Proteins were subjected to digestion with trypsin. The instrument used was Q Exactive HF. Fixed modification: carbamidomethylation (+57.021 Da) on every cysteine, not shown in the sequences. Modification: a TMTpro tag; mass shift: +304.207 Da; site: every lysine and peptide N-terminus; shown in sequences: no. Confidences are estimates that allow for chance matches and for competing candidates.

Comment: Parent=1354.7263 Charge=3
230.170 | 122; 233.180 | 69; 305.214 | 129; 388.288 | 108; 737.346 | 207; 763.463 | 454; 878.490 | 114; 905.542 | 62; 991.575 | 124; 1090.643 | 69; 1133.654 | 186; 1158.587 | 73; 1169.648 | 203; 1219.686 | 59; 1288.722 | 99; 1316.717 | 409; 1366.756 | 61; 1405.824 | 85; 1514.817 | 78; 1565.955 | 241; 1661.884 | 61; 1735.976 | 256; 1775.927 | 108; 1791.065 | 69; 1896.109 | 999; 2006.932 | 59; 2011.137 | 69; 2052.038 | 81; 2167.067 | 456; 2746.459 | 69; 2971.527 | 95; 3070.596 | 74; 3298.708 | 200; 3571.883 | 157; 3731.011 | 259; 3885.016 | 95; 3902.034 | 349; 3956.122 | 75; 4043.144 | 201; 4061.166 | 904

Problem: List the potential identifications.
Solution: GEMDKFPTFNFEDPKFEVLDKPQS
Estimated probability: 0.99

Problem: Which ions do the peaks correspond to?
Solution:
763.463 → y4+
878.490 → y5+ +D
991.575 → y6+ +L
1090.643 → y7+ +V
1219.686 → y8+ +E
1366.756 → y9+ +F
1896.109 → y11+ +PK
2011.137 → y12+ +D
2746.459 → y18+
3571.883 → y22+
737.346 → b4+
1169.648 → b5+ +K
1316.717 → b6+ +F
1514.817 → b8+ +PT
1661.884 → b9+ +F
1775.927 → b10+ +N
2052.038 → b12+ +FE
2167.067 → b13+ +D
1288.722 → a6+
905.542 → internal-PKFEV
305.214 → tag ion

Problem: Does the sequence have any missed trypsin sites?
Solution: Yes, 2: after K5 and K15.